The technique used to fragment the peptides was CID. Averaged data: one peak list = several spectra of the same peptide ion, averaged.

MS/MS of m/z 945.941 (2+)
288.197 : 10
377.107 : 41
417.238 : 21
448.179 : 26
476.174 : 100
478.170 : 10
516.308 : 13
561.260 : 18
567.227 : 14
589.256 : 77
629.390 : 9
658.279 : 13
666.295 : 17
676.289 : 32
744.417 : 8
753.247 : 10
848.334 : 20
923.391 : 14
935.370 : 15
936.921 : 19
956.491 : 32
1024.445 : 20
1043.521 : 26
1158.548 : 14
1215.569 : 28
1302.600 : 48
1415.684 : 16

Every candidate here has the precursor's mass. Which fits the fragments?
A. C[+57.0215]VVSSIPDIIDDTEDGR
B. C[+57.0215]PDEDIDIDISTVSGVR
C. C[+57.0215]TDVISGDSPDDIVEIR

C.

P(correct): 0.99
Labelled peaks: 288.197 = y_2, 417.238 = y_3, 516.308 = y_4, 629.390 = y_5, 744.417 = y_6, 956.491 = y_8, 1043.521 = y_9, 1158.548 = y_10, 1215.569 = y_11, 1302.600 = y_12, 1415.684 = y_13, 377.107 = b_3, 476.174 = b_4, 589.256 = b_5, 676.289 = b_6, 848.334 = b_8, 935.370 = b_9, 658.279 = b_6-H2O, 448.179 = a_4, 561.260 = a_5, 936.921 = precursor-H2O++